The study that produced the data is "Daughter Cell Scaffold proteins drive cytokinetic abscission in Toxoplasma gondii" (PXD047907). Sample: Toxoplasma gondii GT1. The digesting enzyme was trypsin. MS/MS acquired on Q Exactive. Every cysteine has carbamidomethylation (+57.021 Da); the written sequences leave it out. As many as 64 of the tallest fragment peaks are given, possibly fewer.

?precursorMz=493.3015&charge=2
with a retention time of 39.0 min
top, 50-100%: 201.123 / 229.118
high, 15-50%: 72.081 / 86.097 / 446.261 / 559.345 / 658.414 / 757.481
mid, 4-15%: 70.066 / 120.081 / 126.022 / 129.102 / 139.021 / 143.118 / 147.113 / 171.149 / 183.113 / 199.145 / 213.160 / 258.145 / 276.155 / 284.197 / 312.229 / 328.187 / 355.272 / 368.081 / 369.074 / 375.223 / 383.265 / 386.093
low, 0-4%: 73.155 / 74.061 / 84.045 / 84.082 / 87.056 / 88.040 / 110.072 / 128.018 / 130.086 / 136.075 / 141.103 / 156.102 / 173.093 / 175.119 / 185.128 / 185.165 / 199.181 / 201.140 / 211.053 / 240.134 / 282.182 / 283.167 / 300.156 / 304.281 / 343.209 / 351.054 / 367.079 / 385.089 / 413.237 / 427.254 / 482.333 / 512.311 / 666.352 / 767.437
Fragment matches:
* 147.11 = y(1)
* 276.16 = y(2)
* 375.22 = y(3)
* 446.26 = y(4)
* 559.35 = y(5)
* 658.41 = y(6)
* 757.48 = y(7)
* 229.12 = b(2)
* 328.19 = b(3)
* 427.25 = b(4)
* 129.10 = y(1)-H2O
* 130.09 = y(1)-NH3
* 258.15 = y(2)-H2O
* 88.04 = a(1)
* 201.12 = a(2)
* 171.15 = VV-CO internal
* 185.13 = LA internal
* 185.17 = LV-CO internal
* 199.15 = VV internal
* 213.16 = LV internal
* 284.20 = VLA internal
* 300.16 = AVE internal
* 312.23 = LVV internal
* 383.27 = VVLA internal
* 413.24 = LAVE internal
* 72.08 = immonium V
* 84.05 = immonium E-H2O
* 84.08 = immonium K-NH3
* 86.10 = immonium L/I
Leading candidate: DLVVLAVEK
Chance of being right: 99%
Other contenders: none in contention
Mods: none | Calculated mass: 984.5855 Da | Share of listed intensity explained: 78% | Observed mass: 984.588 Da